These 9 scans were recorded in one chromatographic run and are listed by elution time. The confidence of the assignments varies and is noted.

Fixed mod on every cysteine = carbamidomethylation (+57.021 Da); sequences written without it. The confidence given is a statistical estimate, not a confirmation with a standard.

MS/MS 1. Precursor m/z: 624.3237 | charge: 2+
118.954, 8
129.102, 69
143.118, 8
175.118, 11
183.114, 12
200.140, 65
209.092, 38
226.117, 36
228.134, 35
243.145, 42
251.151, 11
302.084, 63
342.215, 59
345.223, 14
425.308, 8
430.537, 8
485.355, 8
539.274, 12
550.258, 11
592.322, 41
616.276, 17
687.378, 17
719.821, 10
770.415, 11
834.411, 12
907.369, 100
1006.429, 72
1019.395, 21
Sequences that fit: no peptide assigned

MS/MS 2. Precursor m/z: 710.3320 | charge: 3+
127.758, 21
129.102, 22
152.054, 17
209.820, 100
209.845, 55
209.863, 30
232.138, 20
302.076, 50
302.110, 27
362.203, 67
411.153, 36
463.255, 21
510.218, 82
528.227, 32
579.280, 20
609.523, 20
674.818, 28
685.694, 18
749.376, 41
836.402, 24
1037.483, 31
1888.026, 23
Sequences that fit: {"ETESVVTTSSASNSSQATSQK": "strong, 90%"}
Peaks accounted for: 362.203 y3, 463.255 y4, 749.376 y7, 836.402 y8, 1037.483 y10, 129.102 y1-H2O, 528.227 b5-H2O

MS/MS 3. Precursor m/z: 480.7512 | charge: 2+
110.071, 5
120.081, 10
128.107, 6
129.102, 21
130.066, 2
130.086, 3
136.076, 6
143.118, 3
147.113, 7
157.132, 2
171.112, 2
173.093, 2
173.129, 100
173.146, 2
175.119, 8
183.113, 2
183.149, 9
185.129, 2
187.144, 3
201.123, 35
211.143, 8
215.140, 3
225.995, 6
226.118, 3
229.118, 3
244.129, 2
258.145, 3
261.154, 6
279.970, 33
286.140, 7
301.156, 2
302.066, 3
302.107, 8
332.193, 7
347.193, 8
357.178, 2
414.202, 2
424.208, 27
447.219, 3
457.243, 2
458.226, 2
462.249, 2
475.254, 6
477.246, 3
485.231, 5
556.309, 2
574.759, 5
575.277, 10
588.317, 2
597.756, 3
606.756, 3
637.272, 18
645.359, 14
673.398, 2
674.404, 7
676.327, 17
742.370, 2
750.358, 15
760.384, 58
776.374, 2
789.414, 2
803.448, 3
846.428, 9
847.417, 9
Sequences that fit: {"SIDGIQAEK": "strong, 85%"}
Peaks accounted for: 147.113 y1, 347.193 y3, 475.254 y4, 645.359 y6, 760.384 y7, 201.123 b2, 129.102 y1-H2O, 130.086 y1-NH3, 258.145 y2-H2O, 457.243 y4-H2O, 458.226 y4-NH3, 742.370 y7-H2O, 183.113 b2-H2O, 173.129 a2, 143.118 internal-GI-CO, 171.112 internal-GI, 229.118 internal-ID, 286.140 internal-IDG, 414.202 internal-DGIQ

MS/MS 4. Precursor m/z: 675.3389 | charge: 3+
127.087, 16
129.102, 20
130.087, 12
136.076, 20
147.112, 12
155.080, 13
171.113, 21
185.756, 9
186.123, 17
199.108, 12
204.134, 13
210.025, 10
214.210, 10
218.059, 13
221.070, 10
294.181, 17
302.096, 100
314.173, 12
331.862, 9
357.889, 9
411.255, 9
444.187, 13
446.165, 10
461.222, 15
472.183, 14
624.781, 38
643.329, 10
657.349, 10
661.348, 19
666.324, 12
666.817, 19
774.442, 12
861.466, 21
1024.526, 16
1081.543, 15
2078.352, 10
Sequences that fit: no reliable match

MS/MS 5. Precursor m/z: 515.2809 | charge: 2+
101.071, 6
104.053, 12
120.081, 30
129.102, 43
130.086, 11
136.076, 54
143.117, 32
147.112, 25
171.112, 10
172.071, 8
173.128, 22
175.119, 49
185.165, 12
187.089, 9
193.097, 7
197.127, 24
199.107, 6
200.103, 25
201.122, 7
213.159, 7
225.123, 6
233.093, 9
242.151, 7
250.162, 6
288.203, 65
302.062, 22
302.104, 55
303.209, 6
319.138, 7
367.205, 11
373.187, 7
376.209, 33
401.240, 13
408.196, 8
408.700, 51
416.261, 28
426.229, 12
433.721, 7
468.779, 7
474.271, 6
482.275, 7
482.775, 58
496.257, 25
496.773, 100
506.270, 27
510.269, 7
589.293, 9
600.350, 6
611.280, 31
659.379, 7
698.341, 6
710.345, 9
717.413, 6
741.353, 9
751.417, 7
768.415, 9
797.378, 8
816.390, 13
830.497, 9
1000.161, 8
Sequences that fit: not identified

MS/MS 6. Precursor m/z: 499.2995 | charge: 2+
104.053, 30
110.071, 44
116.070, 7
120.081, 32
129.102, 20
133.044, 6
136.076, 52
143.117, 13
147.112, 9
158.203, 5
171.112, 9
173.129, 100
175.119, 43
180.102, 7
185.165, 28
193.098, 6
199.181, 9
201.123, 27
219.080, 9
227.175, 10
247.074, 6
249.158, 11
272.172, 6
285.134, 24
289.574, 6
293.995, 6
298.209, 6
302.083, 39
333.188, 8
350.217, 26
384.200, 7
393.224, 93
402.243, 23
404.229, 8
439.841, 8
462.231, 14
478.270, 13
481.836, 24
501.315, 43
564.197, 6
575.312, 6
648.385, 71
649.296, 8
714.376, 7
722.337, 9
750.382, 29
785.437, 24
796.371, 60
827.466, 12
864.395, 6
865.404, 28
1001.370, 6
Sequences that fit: {"LVHFVGVAR": "strong, 90%"}
Peaks accounted for: 175.119 y1, 402.243 y4, 501.315 y5, 648.385 y6, 785.437 y7, 393.224 y7^2, 350.217 b3, 185.165 a2, 384.200 internal-VHF, 110.071 immonium H, 120.081 immonium F

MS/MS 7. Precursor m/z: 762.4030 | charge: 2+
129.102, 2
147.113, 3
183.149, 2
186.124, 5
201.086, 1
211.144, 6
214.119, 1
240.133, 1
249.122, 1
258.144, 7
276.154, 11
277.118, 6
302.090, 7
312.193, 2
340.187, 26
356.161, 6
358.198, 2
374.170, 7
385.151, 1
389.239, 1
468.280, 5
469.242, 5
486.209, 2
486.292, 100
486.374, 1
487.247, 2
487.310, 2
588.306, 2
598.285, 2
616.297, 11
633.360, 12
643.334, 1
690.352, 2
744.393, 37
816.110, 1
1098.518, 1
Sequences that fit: {"ESLLSLHKENPEK": "weak, 45%", "GRSAIASAAYRSGEK": "very weak, 5%"}
Different peptides fit this precursor.
Peaks accounted for (first sequence): 147.113 y1, 276.154 y2, 487.247 y4, 616.297 y5, 744.393 y6, 129.102 y1-H2O, 258.144 y2-H2O, 469.242 y4-H2O, 598.285 y5-H2O

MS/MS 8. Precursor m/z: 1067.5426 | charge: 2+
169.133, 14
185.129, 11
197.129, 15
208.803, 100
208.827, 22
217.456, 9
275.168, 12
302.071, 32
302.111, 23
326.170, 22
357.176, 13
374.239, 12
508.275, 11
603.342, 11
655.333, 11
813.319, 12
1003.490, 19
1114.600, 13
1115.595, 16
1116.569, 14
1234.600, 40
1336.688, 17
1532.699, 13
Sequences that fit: {"SLPVEFNINNSTNTTQVQK": "weak, 60%"}
Peaks accounted for: 275.168 y2, 374.239 y3, 603.342 y5, 1234.600 y11, 508.275 b5-H2O, 655.333 b6-H2O, 326.170 internal-PVE

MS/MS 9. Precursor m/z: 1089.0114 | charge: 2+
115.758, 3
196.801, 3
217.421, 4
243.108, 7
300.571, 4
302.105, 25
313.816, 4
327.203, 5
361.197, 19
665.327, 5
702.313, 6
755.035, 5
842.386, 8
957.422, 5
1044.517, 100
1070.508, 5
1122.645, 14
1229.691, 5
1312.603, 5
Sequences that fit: {"QNIGGFTFGNAIDGSYVDSSK": "strong, 90%"}
Peaks accounted for: 842.386 y8, 957.422 y9, 1070.508 y10, 1312.603 y13, 243.108 b2

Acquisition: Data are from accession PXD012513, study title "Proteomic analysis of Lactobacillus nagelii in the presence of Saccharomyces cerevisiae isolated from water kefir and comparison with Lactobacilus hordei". Sample details: organism: Liquorilactobacillus hordei; strain: TMW 1.1822; material: whole culture cells; treatment: none (single culture); time: 10 hour; medium: water kefir medium. The digesting enzyme was trypsin. How were the spectra acquired? On Q Exactive HF, using HCD.